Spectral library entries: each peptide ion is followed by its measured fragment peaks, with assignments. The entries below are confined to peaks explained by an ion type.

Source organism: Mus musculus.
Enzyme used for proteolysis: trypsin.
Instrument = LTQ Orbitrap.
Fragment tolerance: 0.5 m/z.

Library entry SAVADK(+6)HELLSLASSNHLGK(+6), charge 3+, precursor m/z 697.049
479.5	238	b9++
536.3	265	b10++
579.5	375	b11++
636.1	519	b12++
644.5	526	y18+++
661.5	367	y6
671.5	274	b13++
687.8	221	y13++
748.6	941	y7
749.5	309	y7 M+1
819.5	999	y8
820.6	306	y8 M+1
823.3	282	y15++
884.1	180	b17++
916.9	583	y17++
931.7	287	b18-H2O++
932.5	331	y9
940.4	564	b18++
966.1	192	y18++
1019.5	494	y10
1020.6	199	y10 M+1
ID confidence: 0.99

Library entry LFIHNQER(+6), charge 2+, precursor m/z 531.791
233.2	175	a2
261.1	217	b2
345.3	526	y5++
401.9	999	y6++
438.2	97	y3
475.3	379	y7++
511.2	247	b4
522.9	420	parent-H2O++
552.4	753	y4
689.4	992	y5
690.4	129	y5 M+1
802.5	499	y6
803.5	105	y6 M+1
882.6	87	b7
ID confidence: 0.99